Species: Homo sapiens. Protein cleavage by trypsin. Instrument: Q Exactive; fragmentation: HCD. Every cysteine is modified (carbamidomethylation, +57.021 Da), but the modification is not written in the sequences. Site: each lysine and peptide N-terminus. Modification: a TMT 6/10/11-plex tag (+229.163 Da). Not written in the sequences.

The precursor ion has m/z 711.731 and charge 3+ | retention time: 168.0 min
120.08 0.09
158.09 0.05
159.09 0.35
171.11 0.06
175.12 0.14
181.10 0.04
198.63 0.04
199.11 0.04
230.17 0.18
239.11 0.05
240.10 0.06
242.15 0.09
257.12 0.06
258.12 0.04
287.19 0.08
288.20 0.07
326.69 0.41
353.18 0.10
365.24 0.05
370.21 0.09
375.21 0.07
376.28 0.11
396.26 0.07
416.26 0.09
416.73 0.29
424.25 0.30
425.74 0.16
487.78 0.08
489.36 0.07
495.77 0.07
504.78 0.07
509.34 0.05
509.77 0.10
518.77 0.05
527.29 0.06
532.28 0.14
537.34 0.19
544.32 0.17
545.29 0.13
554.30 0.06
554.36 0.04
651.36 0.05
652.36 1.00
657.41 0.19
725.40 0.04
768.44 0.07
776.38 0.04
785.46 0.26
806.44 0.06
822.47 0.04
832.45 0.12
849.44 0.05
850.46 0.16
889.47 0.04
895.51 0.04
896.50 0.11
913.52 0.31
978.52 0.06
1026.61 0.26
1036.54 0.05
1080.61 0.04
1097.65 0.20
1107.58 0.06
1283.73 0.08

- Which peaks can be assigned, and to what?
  [(175.12, "y1 +R"), (288.20, "y2 +L"), (416.26, "y3 +Q"), (544.32, "y4 +Q"), (657.41, "y5 +L"), (785.46, "y6 +Q"), (913.52, "y7 +Q"), (1026.61, "y8 +L"), (1097.65, "y9 +A"), (1283.73, "y10 +W"), (287.19, "b1 +G"), (424.25, "b2 +H"), (537.34, "b3 +L"), (652.36, "b4 +D"), (326.69, "b4²⁺"), (375.21, "b5²⁺ +P"), (850.46, "b6 +T"), (425.74, "b6²⁺"), (1036.54, "b7 +W"), (518.77, "b7²⁺"), (1107.58, "b8 +A"), (554.30, "b8²⁺"), (158.09, "y1-NH3"), (527.29, "y4-NH3"), (768.44, "y6-NH3"), (896.50, "y7-NH3"), (1080.61, "y9-NH3"), (832.45, "b6-H2O"), (416.73, "b6-H2O²⁺"), (509.77, "b7-H2O²⁺"), (545.29, "b8-H2O²⁺"), (396.26, "a2"), (509.34, "a3"), (822.47, "a6"), (171.11, "internal PT-CO"), (181.10, "internal PT-H2O"), (199.11, "internal PT"), (242.15, "internal LQ"), (257.12, "internal QQ"), (258.12, "internal WA"), (370.21, "internal LQQ"), (159.09, "Imm-W"), (230.17, "whole tag")]

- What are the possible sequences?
  GHLDPTWALQQLQQLR (confidence 0.99)

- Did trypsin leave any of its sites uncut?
  None.

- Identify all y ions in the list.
  y1, y2, y3, y4, y5, y6, y7, y8, y9 and y10.